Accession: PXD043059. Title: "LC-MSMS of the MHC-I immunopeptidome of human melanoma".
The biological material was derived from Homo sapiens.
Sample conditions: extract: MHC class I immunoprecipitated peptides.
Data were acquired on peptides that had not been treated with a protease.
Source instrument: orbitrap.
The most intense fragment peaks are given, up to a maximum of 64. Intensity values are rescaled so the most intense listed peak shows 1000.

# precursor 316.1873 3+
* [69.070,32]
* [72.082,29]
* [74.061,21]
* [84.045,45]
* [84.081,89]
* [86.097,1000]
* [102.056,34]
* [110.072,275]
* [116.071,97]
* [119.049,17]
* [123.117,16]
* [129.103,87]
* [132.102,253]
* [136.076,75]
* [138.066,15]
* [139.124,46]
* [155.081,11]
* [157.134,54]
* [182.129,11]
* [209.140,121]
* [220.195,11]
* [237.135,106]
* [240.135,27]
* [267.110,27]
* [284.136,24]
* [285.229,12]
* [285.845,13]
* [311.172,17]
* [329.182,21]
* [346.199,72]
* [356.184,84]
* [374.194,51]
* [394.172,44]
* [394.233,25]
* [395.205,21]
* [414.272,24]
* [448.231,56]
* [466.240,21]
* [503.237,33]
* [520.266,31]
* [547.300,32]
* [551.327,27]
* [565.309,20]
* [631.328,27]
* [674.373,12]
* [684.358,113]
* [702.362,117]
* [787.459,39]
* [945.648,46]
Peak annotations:
132.102: y1
237.135: b2
374.194: b3
503.237: b4
631.328: b5
702.362: b6
356.184: b3-H2O
684.358: b6-H2O
209.140: a2
346.199: a3
674.373: a6
267.110: HE internal
311.172: EKA-H2O internal
329.182: EKA internal
395.205: HEK internal
466.240: HEKA internal
72.082: imm. V
84.045: imm. E-H2O
84.081: imm. K-NH3
86.097: imm. L/I
102.056: imm. E
110.072: imm. H
Candidate peptides:
1) HVHEKAIL	firm, 99%
Modified residues: none; Precursor mass error: +0.5 ppm; Explained intensity: 74%; Backbone bonds with an ion: 6 of 7; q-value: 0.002; From protein: Dolichyl pyrophosphate Glc1Man9GlcNAc2 alpha-1,3-glucosyltransferase (ALG8, Q9BVK2); Protein positions: 379-386; Protein's organism: Homo sapiens; Neutral mass: 945.540 Da; Order taken from the database: H1-V2